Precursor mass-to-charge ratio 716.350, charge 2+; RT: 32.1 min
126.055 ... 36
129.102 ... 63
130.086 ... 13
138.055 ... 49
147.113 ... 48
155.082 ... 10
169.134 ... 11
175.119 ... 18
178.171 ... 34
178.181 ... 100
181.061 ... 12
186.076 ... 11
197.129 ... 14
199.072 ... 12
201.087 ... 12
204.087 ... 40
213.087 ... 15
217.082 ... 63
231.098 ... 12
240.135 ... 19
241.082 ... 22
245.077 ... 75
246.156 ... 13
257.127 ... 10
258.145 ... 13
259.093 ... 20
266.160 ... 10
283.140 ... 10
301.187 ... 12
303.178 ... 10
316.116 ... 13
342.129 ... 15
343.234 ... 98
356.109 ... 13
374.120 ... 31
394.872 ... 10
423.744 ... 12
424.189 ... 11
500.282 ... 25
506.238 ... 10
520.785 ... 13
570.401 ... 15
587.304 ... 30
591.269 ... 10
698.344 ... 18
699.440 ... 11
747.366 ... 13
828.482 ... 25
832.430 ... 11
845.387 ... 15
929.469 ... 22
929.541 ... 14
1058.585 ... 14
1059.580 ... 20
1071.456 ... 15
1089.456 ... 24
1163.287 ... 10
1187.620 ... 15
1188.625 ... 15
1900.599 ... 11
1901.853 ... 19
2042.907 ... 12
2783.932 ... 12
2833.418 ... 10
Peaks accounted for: y1 +K at 147.113, y3 +PV at 343.234, y5 +KV at 570.401, y6 +E at 699.440, y7 +E at 828.482, y8 +T at 929.541, y9 +E at 1058.585, y10 +E at 1187.620, b2 +DE at 245.077, b3 +E at 374.120, b9 at 1089.456, y1-H2O at 129.102, y1-NH3 at 130.086, y9-H2O 2+ at 520.785, b3-H2O at 356.109, b9-H2O at 1071.456, a2 at 217.082, y10 isotope at 1188.625
Putative peptide: DEEETEEKVPVK
Match probability: 0.99
Modified residues: none; Calculated mass: 1430.6777 Da; Intensity explained: 40%; Bond coverage: 8 of 11; Taxon: Mus musculus; Residues whose order the peaks leave open: D1-E2, K8-V9, P10-V11

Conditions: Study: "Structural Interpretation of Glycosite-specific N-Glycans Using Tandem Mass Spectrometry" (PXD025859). Conditions of this sample: organism: Mus musculus; material: brain; treatment: hexosaminidase. Proteolysis: trypsin. Which instrument and fragmentation? Orbitrap Fusion Lumos and HCD.